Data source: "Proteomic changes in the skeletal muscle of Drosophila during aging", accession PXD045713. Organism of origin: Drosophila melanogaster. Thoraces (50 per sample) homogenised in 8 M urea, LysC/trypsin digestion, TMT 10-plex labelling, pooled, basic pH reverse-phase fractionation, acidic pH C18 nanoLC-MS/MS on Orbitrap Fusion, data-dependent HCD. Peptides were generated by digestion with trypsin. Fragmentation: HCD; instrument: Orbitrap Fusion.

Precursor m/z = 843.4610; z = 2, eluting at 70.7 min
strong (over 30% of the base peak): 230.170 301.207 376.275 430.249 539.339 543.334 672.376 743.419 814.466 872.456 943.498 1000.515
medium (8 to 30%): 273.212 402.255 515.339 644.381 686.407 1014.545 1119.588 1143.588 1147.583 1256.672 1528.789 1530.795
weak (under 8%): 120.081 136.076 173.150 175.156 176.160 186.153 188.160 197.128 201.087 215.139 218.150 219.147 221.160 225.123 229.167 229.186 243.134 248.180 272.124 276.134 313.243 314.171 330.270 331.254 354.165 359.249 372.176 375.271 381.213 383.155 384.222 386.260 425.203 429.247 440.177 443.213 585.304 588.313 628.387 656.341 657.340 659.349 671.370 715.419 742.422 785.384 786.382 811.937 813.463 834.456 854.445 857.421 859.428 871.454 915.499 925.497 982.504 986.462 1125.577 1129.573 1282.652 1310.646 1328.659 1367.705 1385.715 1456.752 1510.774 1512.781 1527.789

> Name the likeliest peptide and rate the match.
1. [+229.1629]-AELEAEAGFYK[+229.1629], near certain, 99%

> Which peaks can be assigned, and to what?
* 120.081 = Imm-F
* 136.076 = Imm-Y
* 201.087 = internal EA
* 215.139 = internal EL-28
* 225.123 = internal EL-18
* 230.170 = tag ion
* 243.134 = internal EL
* 272.124 = internal AEA
* 273.212 = a(1)
* 276.134 = internal AGF
* 301.207 = b(1)
* 314.171 = internal LEA
* 354.165 = internal ELE-18
* 359.249 = y(1)-17
* 372.176 = internal ELE
* 376.275 = y(1)
* 402.255 = a(2)
* 430.249 = b(2)
* 443.213 = internal ELEA
* 515.339 = a(3)
* 539.339 = y(2)
* 543.334 = b(3)
* 644.381 = a(4)
* 672.376 = b(4)
* 686.407 = y(3)
* 715.419 = a(5)
* 743.419 = b(5)
* 814.466 = y(5)
* 834.456 = precursor-18^2
* 854.445 = b(6)-18
* 872.456 = b(6)
* 915.499 = a(7)
* 943.498 = b(7)
* 982.504 = b(8)-18
* 1000.515 = b(8)
* 1014.545 = y(7)
* 1119.588 = a(9)
* 1125.577 = y(8)-18
* 1129.573 = b(9)-18
* 1143.588 = y(8)
* 1147.583 = b(9)
* 1256.672 = y(9)
* 1282.652 = a(10)
* 1310.646 = b(10)
* 1367.705 = y(10)-18
* 1385.715 = y(10)